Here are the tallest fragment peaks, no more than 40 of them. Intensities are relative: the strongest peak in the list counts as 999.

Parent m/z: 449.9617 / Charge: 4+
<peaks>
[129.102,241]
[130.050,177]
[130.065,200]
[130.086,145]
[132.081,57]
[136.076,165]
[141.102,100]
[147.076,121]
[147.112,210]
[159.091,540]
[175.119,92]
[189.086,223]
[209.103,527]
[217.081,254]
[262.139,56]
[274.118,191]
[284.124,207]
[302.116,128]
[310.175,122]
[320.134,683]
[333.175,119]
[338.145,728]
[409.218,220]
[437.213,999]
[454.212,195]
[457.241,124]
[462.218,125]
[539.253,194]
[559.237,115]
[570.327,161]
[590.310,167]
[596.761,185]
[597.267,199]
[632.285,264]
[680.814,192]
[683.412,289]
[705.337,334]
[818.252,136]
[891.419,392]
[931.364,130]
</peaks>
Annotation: 147.112 (y1 +K) | 262.139 (y2 +D) | 333.175 (y3 +A) | 462.218 (y4 +E) | 590.310 (y5 +K) | 705.337 (y6 +D) | 891.419 (y7 +W) | 539.253 (y8²⁺ +W) | 596.761 (y9²⁺ +D) | 632.285 (y10²⁺ +A) | 680.814 (y11²⁺ +P) | 454.212 (y11³⁺) | 209.103 (b2 +HA) | 338.145 (b3 +E) | 437.213 (b4 +V) | 129.102 (y1-H2O) | 130.086 (y1-NH3) | 320.134 (b3-H2O) | 409.218 (a4) | 284.124 (PAD internal) | 159.091 (imm(W)) | 597.267 (y9²⁺+i)
Sequences that fit:
- HAEVPADWWDKEADK | confident, 99%
Modified residues: none
Molecular formula: C81H113N21O26
Theoretical neutral mass: 1795.8166 Da
Error: +0.6 ppm
Explained intensity: 71%
Backbone bonds with an ion: 13 of 14
Source protein: Chromodomain-helicase-DNA-binding protein 7 (CHD7, Q9P2D1)
Residues: 1778-1792
Taxon: Homo sapiens
Measured neutral mass: 1795.818 Da
Order not shown by the fragments: H1-A2

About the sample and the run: Biological source: Homo sapiens. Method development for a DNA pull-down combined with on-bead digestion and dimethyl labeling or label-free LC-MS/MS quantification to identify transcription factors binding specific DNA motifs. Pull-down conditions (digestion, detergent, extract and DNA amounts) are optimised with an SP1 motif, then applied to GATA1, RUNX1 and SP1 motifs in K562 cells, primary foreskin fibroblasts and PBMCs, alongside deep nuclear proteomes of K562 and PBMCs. Recorded for this sample: strain: K562; treatment: none (nuclear proteome); extract: nuclear extract, FASP digest; method: label-free, SAX fractionation; fraction: SAX pH 3. Tandem mass spectra were obtained by HCD.